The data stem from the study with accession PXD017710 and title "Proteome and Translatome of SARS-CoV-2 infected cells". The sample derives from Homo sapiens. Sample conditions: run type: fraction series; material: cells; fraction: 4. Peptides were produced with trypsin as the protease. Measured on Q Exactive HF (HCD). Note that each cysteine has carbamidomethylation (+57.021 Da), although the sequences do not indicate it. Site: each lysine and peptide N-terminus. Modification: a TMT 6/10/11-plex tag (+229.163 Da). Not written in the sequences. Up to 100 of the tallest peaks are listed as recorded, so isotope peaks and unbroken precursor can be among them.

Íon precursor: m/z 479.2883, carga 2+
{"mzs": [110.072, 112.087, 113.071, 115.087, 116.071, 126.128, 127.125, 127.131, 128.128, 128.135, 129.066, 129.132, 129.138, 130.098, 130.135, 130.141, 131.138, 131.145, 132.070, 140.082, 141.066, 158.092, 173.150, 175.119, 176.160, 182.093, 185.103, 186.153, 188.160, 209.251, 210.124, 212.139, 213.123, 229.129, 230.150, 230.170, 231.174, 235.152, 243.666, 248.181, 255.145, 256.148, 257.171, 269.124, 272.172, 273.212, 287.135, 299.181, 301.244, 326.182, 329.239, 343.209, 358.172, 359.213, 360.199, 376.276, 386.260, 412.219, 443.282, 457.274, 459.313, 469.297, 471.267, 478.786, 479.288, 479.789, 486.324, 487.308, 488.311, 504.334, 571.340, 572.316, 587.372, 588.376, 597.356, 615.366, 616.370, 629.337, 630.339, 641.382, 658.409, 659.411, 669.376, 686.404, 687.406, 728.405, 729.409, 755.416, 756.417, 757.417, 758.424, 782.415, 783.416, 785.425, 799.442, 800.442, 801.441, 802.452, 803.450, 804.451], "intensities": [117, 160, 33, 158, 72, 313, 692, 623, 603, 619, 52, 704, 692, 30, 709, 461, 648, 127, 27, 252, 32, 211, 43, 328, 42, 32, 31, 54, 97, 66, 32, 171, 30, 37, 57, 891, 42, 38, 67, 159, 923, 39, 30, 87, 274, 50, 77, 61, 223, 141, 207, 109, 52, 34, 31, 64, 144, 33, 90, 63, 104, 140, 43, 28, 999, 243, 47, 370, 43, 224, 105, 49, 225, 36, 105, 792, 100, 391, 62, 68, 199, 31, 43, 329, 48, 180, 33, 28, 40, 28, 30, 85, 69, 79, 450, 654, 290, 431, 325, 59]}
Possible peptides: {"VGTQAPR": 0.99}
Modified residues: only the fixed ones
Mass error: +1.5 ppm
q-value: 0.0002
Taxon: Homo sapiens
Fragment assignments: 175.119 [y1], 272.172 [y2], 343.209 [y3], 471.267 [y4], 572.316 [y5], 629.337 [y6], 329.239 [b1], 386.260 [b2], 487.308 [b3], 615.366 [b4], 686.404 [b5], 158.092 [y1-17], 255.145 [y2-17], 326.182 [y3-17], 469.297 [b3-18], 597.356 [b4-18], 669.376 [b5-17], 301.244 [a1], 459.313 [a3], 587.372 [a4], 658.409 [a5], 479.288 [parent^2+], 269.124 [internal GTQ-18], 287.135 [internal GTQ], 358.172 [internal GTQA], 112.087 [imm. R-17], 230.170 [whole tag], 126.128 [reporter], 127.125 [reporter], 127.131 [reporter], 128.128 [reporter], 128.135 [reporter], 129.132 [reporter], 129.138 [reporter], 130.135 [reporter], 130.141 [reporter], 131.138 [reporter], 131.145 [reporter], 231.174 [whole tag isotope], 256.148 [y2-17 isotope], 479.789 [parent^2+ isotope], 488.311 [b3 isotope], 588.376 [a4 isotope], 616.370 [b4 isotope], 630.339 [y6 isotope], 659.411 [a5 isotope], 687.406 [b5 isotope]